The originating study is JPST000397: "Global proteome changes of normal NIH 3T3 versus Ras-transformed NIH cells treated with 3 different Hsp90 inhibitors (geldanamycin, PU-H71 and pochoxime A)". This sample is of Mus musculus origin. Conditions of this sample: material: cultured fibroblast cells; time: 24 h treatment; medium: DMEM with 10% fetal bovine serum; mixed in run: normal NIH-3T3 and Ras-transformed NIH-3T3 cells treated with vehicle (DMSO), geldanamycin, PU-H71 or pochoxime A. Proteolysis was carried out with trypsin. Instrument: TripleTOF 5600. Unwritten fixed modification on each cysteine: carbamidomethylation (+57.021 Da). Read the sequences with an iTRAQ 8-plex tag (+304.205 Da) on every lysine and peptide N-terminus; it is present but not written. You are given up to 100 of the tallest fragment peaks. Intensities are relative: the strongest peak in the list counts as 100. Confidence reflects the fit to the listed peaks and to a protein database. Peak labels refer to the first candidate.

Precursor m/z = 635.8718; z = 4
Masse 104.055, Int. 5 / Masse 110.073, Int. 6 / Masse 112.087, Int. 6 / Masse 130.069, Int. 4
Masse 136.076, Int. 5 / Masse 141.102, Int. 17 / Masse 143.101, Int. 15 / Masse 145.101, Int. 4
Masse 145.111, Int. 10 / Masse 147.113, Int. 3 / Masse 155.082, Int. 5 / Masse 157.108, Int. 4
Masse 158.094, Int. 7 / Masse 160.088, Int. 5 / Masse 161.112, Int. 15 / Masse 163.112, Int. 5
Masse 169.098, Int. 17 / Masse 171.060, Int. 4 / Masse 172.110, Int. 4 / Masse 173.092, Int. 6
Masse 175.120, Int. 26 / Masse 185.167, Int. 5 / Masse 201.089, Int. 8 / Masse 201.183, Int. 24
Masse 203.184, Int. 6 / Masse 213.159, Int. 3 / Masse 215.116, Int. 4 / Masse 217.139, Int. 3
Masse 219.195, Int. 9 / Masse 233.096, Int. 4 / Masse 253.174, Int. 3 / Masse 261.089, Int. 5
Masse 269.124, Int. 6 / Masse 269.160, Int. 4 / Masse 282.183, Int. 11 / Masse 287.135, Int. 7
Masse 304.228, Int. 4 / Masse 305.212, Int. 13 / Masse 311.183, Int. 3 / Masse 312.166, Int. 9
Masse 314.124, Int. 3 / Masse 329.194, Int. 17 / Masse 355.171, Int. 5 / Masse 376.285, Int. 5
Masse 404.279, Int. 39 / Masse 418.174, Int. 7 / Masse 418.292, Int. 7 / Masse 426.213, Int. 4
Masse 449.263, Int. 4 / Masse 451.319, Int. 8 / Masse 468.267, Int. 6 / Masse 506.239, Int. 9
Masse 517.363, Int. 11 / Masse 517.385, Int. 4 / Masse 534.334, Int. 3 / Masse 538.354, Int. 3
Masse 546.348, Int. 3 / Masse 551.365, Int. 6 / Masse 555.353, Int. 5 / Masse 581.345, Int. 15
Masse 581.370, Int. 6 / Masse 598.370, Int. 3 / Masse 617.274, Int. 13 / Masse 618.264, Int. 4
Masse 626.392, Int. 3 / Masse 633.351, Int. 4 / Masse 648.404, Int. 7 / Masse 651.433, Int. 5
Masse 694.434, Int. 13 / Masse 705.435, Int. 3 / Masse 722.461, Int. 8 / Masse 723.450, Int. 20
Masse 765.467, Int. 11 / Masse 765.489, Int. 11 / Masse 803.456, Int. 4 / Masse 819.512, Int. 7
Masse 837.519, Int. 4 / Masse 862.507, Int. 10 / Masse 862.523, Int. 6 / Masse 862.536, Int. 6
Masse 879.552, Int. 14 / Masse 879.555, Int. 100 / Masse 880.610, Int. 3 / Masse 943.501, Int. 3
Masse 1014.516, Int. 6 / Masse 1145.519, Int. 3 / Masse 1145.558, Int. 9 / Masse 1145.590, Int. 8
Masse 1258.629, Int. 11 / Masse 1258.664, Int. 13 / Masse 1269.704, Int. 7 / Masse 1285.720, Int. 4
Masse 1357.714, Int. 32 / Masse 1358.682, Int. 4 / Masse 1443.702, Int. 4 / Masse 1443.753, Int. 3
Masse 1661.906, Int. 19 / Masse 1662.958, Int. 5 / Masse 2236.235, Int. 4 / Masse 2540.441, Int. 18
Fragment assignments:
| m/z | ion |
|---|---|
| 175.120 | y1 +R |
| 329.194 | y3 +PG |
| 598.370 | y5 +IR |
| 879.552 | y8 +PAL |
| 404.279 | b1 +V |
| 517.363 | b2 +I |
| 648.404 | b3 +M |
| 1661.906 | b12 |
| 157.108 | y1-H2O |
| 158.094 | y1-NH3 |
| 215.116 | y2-NH3 |
| 311.183 | y3-H2O |
| 312.166 | y3-NH3 |
| 468.267 | y4-NH3 |
| 581.345 | y5-NH3 |
| 694.434 | y6-NH3 |
| 765.467 | y7-NH3 |
| 862.523 | y8-NH3 |
| 376.285 | a1 |
| 269.124 | int ATN-H2O |
| 282.183 | int PAL |
| 287.135 | int ATN |
| 418.174 | int MATN |
| 551.365 | int PALIR |
| 104.055 | imm. M |
| 112.087 | imm. R-NH3 |
| 305.212 | whole tag |
Best hit: VIMATNRIETLDPALIRPGR (0.90)
Modified residues: only the fixed ones
Chemical formula: C104[13C]7H194N33[15N]O31S
Mass error: +0.2 ppm
Cleavages seen: 7 of 19
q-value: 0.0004
Species: Mus musculus
Precursor neutral mass: 2539.458 Da
Order not shown by the fragments: A4-D12, P13-L15, I16-R17, P18-G19